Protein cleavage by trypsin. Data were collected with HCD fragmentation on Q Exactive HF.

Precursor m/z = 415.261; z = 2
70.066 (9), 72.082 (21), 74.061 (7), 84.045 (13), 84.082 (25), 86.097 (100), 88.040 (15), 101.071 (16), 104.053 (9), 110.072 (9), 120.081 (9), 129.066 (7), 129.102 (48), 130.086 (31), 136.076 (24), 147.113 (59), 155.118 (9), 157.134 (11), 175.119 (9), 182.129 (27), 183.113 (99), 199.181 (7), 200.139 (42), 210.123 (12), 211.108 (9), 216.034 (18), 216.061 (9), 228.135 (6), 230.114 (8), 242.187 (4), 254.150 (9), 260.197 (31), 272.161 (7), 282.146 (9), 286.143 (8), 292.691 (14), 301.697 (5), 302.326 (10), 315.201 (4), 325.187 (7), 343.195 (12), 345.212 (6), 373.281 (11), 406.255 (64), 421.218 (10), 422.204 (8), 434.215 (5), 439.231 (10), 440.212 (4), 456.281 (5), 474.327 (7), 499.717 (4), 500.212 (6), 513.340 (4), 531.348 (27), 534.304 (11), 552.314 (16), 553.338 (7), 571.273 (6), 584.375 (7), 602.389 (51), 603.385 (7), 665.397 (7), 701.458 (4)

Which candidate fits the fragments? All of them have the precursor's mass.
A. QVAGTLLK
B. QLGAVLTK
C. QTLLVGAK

A - QVAGTLLK.

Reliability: 99%
Peak identities:
ion	m/z
immonium V	72.082
immonium T	74.061
immonium Q-NH3	84.045
immonium K-NH3	84.082
immonium L/I	86.097
a_1	101.071
internal AG	129.066
y_1-H2O	129.102
y_1-NH3	130.086
y_1	147.113
a_2	200.139
b_2-H2O	210.123
b_2-NH3	211.108
b_2	228.135
internal AGT	230.114
y_2-H2O	242.187
internal GTL-H2O	254.150
y_2	260.197
internal GTL	272.161
b_3-NH3	282.146
y_6-H2O^2	292.691
y_6^2	301.697
internal AGTL	343.195
y_3	373.281
parent-H2O^2	406.255
b_5-H2O	439.231
b_5-NH3	440.212
y_4	474.327
y_5-H2O	513.340
y_5	531.348
b_6-H2O	552.314
y_6-H2O	584.375
y_6	602.389
b_7-H2O	665.397
y_7	701.458